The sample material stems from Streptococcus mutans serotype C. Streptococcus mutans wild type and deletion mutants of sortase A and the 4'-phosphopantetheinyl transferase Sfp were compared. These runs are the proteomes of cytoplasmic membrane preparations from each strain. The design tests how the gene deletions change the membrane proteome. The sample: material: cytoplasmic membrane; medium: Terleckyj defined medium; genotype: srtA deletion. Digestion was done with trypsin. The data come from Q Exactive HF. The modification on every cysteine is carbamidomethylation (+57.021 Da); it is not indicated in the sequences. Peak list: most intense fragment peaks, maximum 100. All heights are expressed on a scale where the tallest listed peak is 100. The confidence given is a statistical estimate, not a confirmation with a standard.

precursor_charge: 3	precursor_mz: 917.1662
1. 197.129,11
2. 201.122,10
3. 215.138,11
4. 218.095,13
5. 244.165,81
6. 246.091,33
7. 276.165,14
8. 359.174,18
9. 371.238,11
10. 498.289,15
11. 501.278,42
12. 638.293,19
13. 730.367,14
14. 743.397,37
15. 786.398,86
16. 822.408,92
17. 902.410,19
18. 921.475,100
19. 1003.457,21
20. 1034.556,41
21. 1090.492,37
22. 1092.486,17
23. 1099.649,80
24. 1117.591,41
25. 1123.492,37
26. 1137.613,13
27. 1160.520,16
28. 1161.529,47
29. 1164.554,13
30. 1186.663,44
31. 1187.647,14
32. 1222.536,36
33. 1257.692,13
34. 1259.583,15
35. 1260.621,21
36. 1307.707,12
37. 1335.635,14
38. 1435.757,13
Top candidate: LSNHDALAVLTLDEASPVTVQFAIPK
Probability correct: 90%
Modified residues: none
Theoretical neutral mass: 2748.4698 Da
Explained intensity: 41%
Species: Streptococcus mutans
Measured neutral mass: 2748.477 Da
Stretches of unproven order: L1-S2, N3-A6, L7-A8, T11-S16, P17-I24, P25-K26
Fragment ions:
| m/z | ion |
|---|---|
| 244.165 | y2 +PK |
| 1099.649 | y10 |
| 201.122 | b2 +LS |
| 638.293 | b6 |
| 822.408 | b8 +LA |
| 921.475 | b9 +V |
| 1034.556 | b10 +L |
| 1117.591 | b11-18 |
| 197.129 | internal-PV |
| 215.138 | internal-LT |